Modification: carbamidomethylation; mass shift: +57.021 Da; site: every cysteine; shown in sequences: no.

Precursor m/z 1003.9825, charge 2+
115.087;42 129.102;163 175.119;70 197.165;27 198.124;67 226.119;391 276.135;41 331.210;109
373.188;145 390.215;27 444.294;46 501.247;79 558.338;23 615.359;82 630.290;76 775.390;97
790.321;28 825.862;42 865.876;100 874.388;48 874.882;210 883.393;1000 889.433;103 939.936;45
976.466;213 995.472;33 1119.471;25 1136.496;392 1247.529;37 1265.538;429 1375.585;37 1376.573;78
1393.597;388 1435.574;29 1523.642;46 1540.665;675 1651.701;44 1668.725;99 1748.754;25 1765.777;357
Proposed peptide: KIPQFQECSNCGNLGVR
Probability correct: 0.99
Calculated mass: 2005.9462 Da
Precursor neutral mass: 2005.950 Da
Order not shown by the fragments: G15-V16
Fragment matches: y1 175.119, y3 331.210, y4 444.294, y5 558.338, y6 615.359, y7 775.390, y8 889.433, y9 976.466, y10 1136.496, y11 1265.538, y12 1393.597, y13 1540.665, y14 1668.725, y15 1765.777, y15++ 883.393, y16++ 939.936, y10-NH3 1119.471, y11-H2O 1247.529, y12-NH3 1376.573, y13-NH3 1523.642, y14-NH3 1651.701, y14-H2O++ 825.862, y15-NH3 1748.754, y15-H2O++ 874.388, y15-NH3++ 874.882, b11-NH3 1375.585, parent-NH3++ 995.472, internal PQ-CO 198.124, internal PQ 226.119, internal QF 276.135, internal PQF 373.188, internal PQFQ 501.247, internal PQFQE 630.290, internal PQFQEC 790.321

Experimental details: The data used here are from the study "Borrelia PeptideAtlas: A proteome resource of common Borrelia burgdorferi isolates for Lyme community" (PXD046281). This one is from Borreliella burgdorferi. The sample: run type: fraction series; strain: B31-5A4; extract: total proteome, high pH reversed-phase fractionation; fraction: fraction 7.